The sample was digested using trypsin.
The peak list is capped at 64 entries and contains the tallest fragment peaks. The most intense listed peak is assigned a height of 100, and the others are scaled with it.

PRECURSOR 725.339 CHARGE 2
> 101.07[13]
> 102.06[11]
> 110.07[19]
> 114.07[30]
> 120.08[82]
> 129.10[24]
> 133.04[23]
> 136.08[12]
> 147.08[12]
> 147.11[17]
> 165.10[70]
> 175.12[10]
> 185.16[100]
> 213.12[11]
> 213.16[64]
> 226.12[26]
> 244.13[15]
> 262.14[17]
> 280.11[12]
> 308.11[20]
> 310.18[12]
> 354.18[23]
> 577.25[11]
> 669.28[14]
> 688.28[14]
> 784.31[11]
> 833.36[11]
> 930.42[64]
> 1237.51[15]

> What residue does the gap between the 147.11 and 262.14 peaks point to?
Measured gap 115.03 versus residue mass 115.03: a match to aspartate (D).

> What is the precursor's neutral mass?
The expression (m/z − 1.00728) × 2 evaluates to 1448.663 Da.

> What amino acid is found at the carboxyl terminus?
Lysine, K.

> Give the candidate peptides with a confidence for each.
  LVFC[Carbamidomethyl]PQQAEDDK, very likely, 90%

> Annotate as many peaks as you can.
Imm-Q 101.07
Imm-E 102.06
Imm-F 120.08
y1-H2O 129.10
Imm-C(cam) 133.04
y1 147.11
a2 185.16
b2 213.16
internal PQ 226.12
y2-H2O 244.13
y2 262.14
internal FC[Carbamidomethyl]-CO 280.11
internal FC[Carbamidomethyl] 308.11
internal PQQ 354.18
y5 577.25
internal PQQAED 669.28
y6-NH3 688.28
y7 833.36
y8 930.42
y10 1237.51

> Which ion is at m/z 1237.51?
Ion y10 is the peak at m/z 1237.51: the last 10 residues (FCPQQAEDDK), charge 1+.